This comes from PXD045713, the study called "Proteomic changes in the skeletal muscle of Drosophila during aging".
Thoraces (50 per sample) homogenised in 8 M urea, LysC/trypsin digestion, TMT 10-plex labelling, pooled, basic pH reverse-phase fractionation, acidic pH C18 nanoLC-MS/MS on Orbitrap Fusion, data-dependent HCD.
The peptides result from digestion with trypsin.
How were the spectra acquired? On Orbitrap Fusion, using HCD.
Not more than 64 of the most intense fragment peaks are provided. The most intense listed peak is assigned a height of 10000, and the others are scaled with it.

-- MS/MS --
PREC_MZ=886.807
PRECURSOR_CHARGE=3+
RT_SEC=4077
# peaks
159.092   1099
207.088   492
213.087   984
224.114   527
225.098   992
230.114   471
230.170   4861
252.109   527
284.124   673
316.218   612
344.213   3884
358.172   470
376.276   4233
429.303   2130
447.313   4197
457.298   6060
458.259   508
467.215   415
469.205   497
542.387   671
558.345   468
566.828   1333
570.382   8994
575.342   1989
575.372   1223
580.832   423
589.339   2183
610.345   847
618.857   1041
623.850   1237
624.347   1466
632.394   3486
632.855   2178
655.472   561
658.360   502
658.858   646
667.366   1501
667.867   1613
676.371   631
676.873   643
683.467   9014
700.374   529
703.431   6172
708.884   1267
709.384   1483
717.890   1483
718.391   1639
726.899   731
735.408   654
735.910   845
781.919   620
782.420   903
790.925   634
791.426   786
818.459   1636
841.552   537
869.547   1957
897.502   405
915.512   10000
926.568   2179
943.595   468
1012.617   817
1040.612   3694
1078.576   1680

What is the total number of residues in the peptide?
It has 20 residues.

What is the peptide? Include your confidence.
{"[+229.1629]-NIIIWGNHSSTQYPDAGQAK[+229.1629]": "99%"}

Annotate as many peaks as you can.
ion	m/z
W immonium	159.092
internal HS-H2O	207.088
internal PD	213.087
internal NH-CO	224.114
internal HS	225.098
internal TQ	230.114
tag ion	230.170
internal NH	252.109
internal PDA	284.124
a1	316.218
b1	344.213
y1	376.276
a2	429.303
y2	447.313
b2	457.298
y7^2	458.259
internal PDAGQ	469.205
a3	542.387
y3-NH3	558.345
b3	570.382
y3	575.372
b8^2	589.339
b9-H2O^2	623.850
b9-NH3^2	624.347
y4	632.394
b9^2	632.855
a4	655.472
b10-H2O^2	667.366
b10-H2O^2 M+1	667.867
b10^2	676.371
b10^2 M+1	676.873
b4	683.467
y5	703.431
b11-H2O^2	717.890
b11-H2O^2 M+1	718.391
b11^2	726.899
b12-H2O^2	781.919
b12-H2O^2 M+1	782.420
b12^2	790.925
b12^2 M+1	791.426
y6	818.459
a5	841.552
b5	869.547
y7-H2O	897.502
y7	915.512
b6	926.568
a7	1012.617
b7	1040.612
y8	1078.576

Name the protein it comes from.
Malate dehydrogenase (Mdh1, Q8MQS7), residues 180 to 199.

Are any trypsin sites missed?
There are none.

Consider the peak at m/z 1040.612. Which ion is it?
The peak at m/z 1040.612 belongs to b7, i.e. the first 7 residues (NIIIWGN), charge 1+.

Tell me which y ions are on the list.
y1, y2, y3, y4, y5, y6, y7 and y8.